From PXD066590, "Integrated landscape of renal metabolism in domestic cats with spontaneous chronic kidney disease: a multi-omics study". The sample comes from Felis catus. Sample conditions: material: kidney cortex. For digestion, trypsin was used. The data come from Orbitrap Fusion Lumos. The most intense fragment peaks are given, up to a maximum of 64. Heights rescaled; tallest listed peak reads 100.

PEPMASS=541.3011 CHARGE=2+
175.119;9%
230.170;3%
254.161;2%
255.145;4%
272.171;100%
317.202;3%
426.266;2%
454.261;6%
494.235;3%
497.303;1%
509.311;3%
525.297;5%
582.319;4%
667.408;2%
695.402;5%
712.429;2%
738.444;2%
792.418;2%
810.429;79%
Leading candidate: [TMT6plex]-SHAGLDPR, 0.99
Mods: a TMT 6/10/11-plex tag on the N-terminus | Calculated monoisotopic mass: 1080.5879 Da | Precursor error: -0.2 ppm | Bond coverage: 7 of 7 | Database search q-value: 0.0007 | Species: Felis catus | Precursor neutral mass: 1080.588 Da
Matched peaks:
175.119 → y1
230.170 → tag ion
254.161 → y2-H2O
255.145 → y2-NH3
272.171 → y2
317.202 → b1
426.266 → a2
454.261 → b2
497.303 → a3
525.297 → b3
582.319 → b4
667.408 → a5
695.402 → b5
792.418 → b6-H2O
810.429 → b6